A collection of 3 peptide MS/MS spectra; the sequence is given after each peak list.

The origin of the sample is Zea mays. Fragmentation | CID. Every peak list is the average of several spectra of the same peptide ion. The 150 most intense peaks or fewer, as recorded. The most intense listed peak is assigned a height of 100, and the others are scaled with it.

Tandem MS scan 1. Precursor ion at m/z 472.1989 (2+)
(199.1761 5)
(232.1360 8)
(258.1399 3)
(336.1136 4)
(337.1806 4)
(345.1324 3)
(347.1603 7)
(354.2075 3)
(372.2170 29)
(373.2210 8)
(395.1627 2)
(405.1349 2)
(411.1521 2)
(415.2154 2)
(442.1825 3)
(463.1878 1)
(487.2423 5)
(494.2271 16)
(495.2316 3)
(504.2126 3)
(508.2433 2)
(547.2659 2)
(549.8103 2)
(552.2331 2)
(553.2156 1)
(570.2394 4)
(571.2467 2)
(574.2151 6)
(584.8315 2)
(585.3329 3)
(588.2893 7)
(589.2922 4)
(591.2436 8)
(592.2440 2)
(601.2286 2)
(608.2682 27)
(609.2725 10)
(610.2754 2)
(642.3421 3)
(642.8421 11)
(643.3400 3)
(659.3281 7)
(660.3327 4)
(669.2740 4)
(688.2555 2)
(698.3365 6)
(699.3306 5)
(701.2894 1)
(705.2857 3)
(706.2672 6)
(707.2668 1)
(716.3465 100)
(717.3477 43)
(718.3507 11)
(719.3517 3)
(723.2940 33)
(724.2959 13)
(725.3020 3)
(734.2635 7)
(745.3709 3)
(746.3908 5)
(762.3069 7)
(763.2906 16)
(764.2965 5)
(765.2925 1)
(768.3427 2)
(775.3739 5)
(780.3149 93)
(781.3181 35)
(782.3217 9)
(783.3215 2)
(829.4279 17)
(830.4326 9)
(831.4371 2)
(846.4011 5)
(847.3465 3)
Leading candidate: YGDNFDGR
Conf.: almost certain, 99%
Order not shown by the fragments: G7-R8
Matched peaks:
232.1360: y2
347.1603: y3
494.2271: y4
608.2682: y5
723.2940: y6
780.3149: y7
336.1136: b3
591.2436: y5-NH3
705.2857: y6-H2O
706.2672: y6-NH3
762.3069: y7-H2O
763.2906: y7-NH3
463.1878: p-H2O++
495.2316: y4 13C
592.2440: y5-NH3 13C
609.2725: y5 13C
610.2754: y5 13C2
707.2668: y6-NH3 13C
724.2959: y6 13C
725.3020: y6 13C2
764.2965: y7-NH3 13C
765.2925: y7-NH3 13C2
781.3181: y7 13C
782.3217: y7 13C2
783.3215: y7 13C3

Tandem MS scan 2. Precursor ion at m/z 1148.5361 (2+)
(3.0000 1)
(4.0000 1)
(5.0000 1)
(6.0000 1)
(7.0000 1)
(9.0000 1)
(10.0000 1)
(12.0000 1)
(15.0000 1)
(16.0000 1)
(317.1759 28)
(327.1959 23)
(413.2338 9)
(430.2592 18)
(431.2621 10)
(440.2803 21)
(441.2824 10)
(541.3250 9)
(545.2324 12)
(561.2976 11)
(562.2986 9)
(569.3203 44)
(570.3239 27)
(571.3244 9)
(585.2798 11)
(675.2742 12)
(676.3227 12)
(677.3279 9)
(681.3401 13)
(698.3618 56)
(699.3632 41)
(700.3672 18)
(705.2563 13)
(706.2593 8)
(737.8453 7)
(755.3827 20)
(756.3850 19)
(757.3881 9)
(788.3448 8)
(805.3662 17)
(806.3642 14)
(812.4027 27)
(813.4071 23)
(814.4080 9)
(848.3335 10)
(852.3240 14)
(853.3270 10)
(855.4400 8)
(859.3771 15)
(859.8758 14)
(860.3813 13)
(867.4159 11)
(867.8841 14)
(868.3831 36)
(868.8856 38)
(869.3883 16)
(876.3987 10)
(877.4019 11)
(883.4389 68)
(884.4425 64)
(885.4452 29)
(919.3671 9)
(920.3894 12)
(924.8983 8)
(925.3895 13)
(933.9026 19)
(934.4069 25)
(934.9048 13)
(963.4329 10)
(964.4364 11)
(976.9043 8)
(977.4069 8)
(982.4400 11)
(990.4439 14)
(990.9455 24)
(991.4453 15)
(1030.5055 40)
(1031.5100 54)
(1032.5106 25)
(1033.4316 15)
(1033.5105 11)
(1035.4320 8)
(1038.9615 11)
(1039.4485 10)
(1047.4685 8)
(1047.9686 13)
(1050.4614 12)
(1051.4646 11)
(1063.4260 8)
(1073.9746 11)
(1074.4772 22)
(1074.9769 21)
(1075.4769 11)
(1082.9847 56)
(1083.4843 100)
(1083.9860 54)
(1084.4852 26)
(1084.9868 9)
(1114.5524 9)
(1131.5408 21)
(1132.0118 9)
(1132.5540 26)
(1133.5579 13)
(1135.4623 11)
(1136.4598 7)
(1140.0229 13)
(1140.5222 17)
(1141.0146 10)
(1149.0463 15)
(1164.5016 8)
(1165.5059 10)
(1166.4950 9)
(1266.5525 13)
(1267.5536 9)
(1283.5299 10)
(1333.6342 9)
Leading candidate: VINLEEGGAFTN[Deamidated]SSAEDMLNAL
Conf.: almost certain, 99%
Order not shown by the fragments: V1-N3, N20-L22
Matched peaks:
317.1759: y3
430.2592: y4
561.2976: y5
676.3227: y6
805.3662: y7
876.3987: y8
963.4329: y9
1050.4614: y10
327.1959: b3
440.2803: b4
569.3203: b5
698.3618: b6
755.3827: b7
812.4027: b8
883.4389: b9
1030.5055: b10
1131.5408: b11
413.2338: y4-NH3
788.3448: y7-NH3
859.3771: y8-NH3
1033.4316: y10-NH3
681.3401: b6-NH3
541.3250: a5
855.4400: a9
431.2621: y4 13C
441.2824: b4 13C
562.2986: y5 13C
570.3239: b5 13C
571.3244: b5 13C2
677.3279: y6 13C
699.3632: b6 13C
700.3672: b6 13C2
756.3850: b7 13C
757.3881: b7 13C2
806.3642: y7 13C
813.4071: b8 13C
814.4080: b8 13C2
860.3813: y8-NH3 13C
877.4019: y8 13C
884.4425: b9 13C
885.4452: b9 13C2
964.4364: y9 13C
1051.4646: y10 13C
1132.5540: b11 13C
1133.5579: b11 13C2

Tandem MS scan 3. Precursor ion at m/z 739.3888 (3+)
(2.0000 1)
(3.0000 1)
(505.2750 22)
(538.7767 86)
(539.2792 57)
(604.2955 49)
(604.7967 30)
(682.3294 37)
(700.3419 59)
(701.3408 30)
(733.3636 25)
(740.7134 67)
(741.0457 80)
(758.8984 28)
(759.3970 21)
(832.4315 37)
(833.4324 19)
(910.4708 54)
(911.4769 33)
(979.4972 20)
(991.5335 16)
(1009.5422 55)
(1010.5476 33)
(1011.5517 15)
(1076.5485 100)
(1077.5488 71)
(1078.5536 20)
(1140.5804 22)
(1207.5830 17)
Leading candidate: TVGDDIVPLVMPFVEENITK
Conf.: highly likely, 90%
Order not shown by the fragments: T1-V7, P8-L9, E15-K20
Matched peaks:
733.3636: y6
832.4315: y7
979.4972: y8
1076.5485: y9
538.7767: y9++
1207.5830: y10
604.2955: y10++
758.8984: y13++
700.3419: b7
910.4708: b9
1009.5422: b10
1140.5804: b11
682.3294: b7-H2O
991.5335: b10-H2O
539.2792: y9++ 13C
604.7967: y10++ 13C
701.3408: b7 13C
759.3970: y13++ 13C
833.4324: y7 13C
911.4769: b9 13C
1010.5476: b10 13C
1011.5517: b10 13C2
1077.5488: y9 13C
1078.5536: y9 13C2